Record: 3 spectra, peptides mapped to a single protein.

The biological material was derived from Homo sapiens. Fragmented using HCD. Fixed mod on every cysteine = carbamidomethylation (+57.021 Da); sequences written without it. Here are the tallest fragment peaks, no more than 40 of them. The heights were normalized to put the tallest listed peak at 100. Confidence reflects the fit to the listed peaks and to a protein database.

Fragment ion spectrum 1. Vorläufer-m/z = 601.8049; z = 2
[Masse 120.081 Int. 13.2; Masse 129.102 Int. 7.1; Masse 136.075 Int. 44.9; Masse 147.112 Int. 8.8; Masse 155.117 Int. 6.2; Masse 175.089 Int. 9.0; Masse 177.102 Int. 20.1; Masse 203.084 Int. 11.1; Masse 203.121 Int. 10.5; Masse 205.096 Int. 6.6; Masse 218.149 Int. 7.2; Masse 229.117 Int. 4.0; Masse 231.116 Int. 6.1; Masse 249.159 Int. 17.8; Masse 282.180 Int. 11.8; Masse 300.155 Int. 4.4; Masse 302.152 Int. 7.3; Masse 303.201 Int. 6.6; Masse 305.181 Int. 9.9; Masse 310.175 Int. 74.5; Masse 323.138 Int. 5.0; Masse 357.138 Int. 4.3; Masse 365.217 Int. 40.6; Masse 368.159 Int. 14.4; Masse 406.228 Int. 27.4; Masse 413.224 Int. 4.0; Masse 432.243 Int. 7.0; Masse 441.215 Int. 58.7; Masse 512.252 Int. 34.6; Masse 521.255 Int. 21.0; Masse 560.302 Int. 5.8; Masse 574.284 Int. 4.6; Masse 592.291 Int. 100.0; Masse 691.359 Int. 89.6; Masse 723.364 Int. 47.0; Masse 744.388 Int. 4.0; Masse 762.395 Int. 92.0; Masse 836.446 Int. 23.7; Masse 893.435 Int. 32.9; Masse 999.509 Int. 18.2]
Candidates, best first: {"[Gln->pyro-Glu]-QVVMAVADTSAK": "99%"}
Peak identities:
[Masse 120.081 Int. 13.2 ?; Masse 129.102 Int. 7.1 y1-H2O+; Masse 136.075 Int. 44.9 ?; Masse 147.112 Int. 8.8 y1+; Masse 155.117 Int. 6.2 ?; Masse 175.089 Int. 9.0 internal-MA-CO; Masse 177.102 Int. 20.1 ?; Masse 203.084 Int. 11.1 internal-MA; Masse 203.121 Int. 10.5 internal-VM-CO; Masse 205.096 Int. 6.6 ?; Masse 218.149 Int. 7.2 y2+; Masse 229.117 Int. 4.0 ?; Masse 231.116 Int. 6.1 internal-VM; Masse 249.159 Int. 17.8 ?; Masse 282.180 Int. 11.8 a3+; Masse 300.155 Int. 4.4 ?; Masse 302.152 Int. 7.3 internal-VMA; Masse 303.201 Int. 6.6 ?; Masse 305.181 Int. 9.9 y3+; Masse 310.175 Int. 74.5 b3+; Masse 323.138 Int. 5.0 ?; Masse 357.138 Int. 4.3 ?; Masse 365.217 Int. 40.6 ?; Masse 368.159 Int. 14.4 ?; Masse 406.228 Int. 27.4 y4+; Masse 413.224 Int. 4.0 ?; Masse 432.243 Int. 7.0 ?; Masse 441.215 Int. 58.7 b4+; Masse 512.252 Int. 34.6 b5+; Masse 521.255 Int. 21.0 y5+; Masse 560.302 Int. 5.8 ?; Masse 574.284 Int. 4.6 y6-H2O+; Masse 592.291 Int. 100.0 y6+; Masse 691.359 Int. 89.6 y7+; Masse 723.364 Int. 47.0 ?; Masse 744.388 Int. 4.0 y8-H2O+; Masse 762.395 Int. 92.0 y8+; Masse 836.446 Int. 23.7 ?; Masse 893.435 Int. 32.9 y9+; Masse 999.509 Int. 18.2 ?]

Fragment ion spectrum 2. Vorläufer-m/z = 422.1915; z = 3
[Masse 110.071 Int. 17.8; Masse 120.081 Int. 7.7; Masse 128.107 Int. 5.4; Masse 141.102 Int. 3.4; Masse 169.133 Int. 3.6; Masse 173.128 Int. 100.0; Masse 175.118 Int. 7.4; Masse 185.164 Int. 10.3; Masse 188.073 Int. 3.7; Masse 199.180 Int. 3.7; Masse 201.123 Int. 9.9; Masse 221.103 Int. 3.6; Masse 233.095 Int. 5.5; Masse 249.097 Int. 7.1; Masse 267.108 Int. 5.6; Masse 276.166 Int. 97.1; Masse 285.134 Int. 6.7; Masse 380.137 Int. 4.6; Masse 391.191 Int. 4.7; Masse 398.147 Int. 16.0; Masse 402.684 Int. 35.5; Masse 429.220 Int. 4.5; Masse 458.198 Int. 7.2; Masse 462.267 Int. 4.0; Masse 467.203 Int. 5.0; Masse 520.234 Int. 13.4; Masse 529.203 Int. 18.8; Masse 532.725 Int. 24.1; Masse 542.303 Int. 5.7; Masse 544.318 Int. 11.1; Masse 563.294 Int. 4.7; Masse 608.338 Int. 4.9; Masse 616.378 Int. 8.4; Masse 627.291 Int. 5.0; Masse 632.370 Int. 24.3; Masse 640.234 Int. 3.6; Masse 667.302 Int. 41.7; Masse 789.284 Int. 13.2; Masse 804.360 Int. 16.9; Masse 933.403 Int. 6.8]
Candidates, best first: {"SLMEHFEDTR": "99%"}
Peak identities:
[Masse 110.071 Int. 17.8 imm H; Masse 120.081 Int. 7.7 imm F; Masse 128.107 Int. 5.4 ?; Masse 141.102 Int. 3.4 ?; Masse 169.133 Int. 3.6 ?; Masse 173.128 Int. 100.0 a2+; Masse 175.118 Int. 7.4 y1+; Masse 185.164 Int. 10.3 ?; Masse 188.073 Int. 3.7 ?; Masse 199.180 Int. 3.7 ?; Masse 201.123 Int. 9.9 b2+; Masse 221.103 Int. 3.6 ?; Masse 233.095 Int. 5.5 ?; Masse 249.097 Int. 7.1 internal-EH-H2O; Masse 267.108 Int. 5.6 internal-EH; Masse 276.166 Int. 97.1 y2+; Masse 285.134 Int. 6.7 internal-HF; Masse 380.137 Int. 4.6 internal-MEH-H2O; Masse 391.191 Int. 4.7 y3+; Masse 398.147 Int. 16.0 internal-MEH; Masse 402.684 Int. 35.5 y6++; Masse 429.220 Int. 4.5 ?; Masse 458.198 Int. 7.2 y7-H2O++; Masse 462.267 Int. 4.0 ?; Masse 467.203 Int. 5.0 y7++; Masse 520.234 Int. 13.4 y4+; Masse 529.203 Int. 18.8 internal-HFED; Masse 532.725 Int. 24.1 y8++; Masse 542.303 Int. 5.7 ?; Masse 544.318 Int. 11.1 ?; Masse 563.294 Int. 4.7 ?; Masse 608.338 Int. 4.9 ?; Masse 616.378 Int. 8.4 ?; Masse 627.291 Int. 5.0 ?; Masse 632.370 Int. 24.3 ?; Masse 640.234 Int. 3.6 ?; Masse 667.302 Int. 41.7 y5+; Masse 789.284 Int. 13.2 ?; Masse 804.360 Int. 16.9 y6+; Masse 933.403 Int. 6.8 y7+]

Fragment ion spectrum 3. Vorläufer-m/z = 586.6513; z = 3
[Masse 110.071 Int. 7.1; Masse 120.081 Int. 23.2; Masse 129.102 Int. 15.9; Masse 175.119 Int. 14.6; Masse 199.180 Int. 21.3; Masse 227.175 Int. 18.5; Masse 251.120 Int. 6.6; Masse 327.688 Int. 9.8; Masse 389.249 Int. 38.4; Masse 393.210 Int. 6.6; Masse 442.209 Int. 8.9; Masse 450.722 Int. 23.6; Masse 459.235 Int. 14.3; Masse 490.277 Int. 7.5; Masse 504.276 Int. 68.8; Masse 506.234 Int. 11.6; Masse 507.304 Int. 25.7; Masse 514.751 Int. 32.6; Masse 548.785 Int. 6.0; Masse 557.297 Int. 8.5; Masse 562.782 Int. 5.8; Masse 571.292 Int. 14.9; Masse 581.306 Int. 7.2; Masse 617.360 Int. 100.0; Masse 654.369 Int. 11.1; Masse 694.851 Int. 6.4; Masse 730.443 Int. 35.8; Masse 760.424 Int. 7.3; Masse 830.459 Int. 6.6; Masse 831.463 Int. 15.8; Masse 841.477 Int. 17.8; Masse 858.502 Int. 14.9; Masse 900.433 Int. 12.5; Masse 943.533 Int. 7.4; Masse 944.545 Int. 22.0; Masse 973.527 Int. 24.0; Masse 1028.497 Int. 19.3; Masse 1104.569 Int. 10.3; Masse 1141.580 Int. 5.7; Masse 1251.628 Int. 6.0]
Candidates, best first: {"KQLHFMDQLLDTIR": "99%"}
Peak identities:
[Masse 110.071 Int. 7.1 imm H; Masse 120.081 Int. 23.2 b2-H2O++; Masse 129.102 Int. 15.9 ?; Masse 175.119 Int. 14.6 y1+; Masse 199.180 Int. 21.3 internal-LL-CO; Masse 227.175 Int. 18.5 internal-LL; Masse 251.120 Int. 6.6 ?; Masse 327.688 Int. 9.8 b5++; Masse 389.249 Int. 38.4 y3+; Masse 393.210 Int. 6.6 b6++; Masse 442.209 Int. 8.9 b7-NH3++; Masse 450.722 Int. 23.6 b7++; Masse 459.235 Int. 14.3 ?; Masse 490.277 Int. 7.5 b4-NH3+; Masse 504.276 Int. 68.8 y4+; Masse 506.234 Int. 11.6 b8-NH3++; Masse 507.304 Int. 25.7 b4+; Masse 514.751 Int. 32.6 b8++; Masse 548.785 Int. 6.0 ?; Masse 557.297 Int. 8.5 ?; Masse 562.782 Int. 5.8 b9-NH3++; Masse 571.292 Int. 14.9 b9++; Masse 581.306 Int. 7.2 ?; Masse 617.360 Int. 100.0 y5+; Masse 654.369 Int. 11.1 b5+; Masse 694.851 Int. 6.4 y11++; Masse 730.443 Int. 35.8 y6+; Masse 760.424 Int. 7.3 ?; Masse 830.459 Int. 6.6 ?; Masse 831.463 Int. 15.8 ?; Masse 841.477 Int. 17.8 y7-NH3+; Masse 858.502 Int. 14.9 y7+; Masse 900.433 Int. 12.5 b7+; Masse 943.533 Int. 7.4 ?; Masse 944.545 Int. 22.0 ?; Masse 973.527 Int. 24.0 y8+; Masse 1028.497 Int. 19.3 b8+; Masse 1104.569 Int. 10.3 y9+; Masse 1141.580 Int. 5.7 b9+; Masse 1251.628 Int. 6.0 y10+]

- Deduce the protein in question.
  HAUS augmin-like complex subunit 7 (HAUS7, Q99871).

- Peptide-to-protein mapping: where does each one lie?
  KQLHFMDQLLDTIR (125-138), SLMEHFEDTR (149-158), QVVMAVADTSAK (313-324).

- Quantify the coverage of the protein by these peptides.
  Covered residues: 36/358 (10%).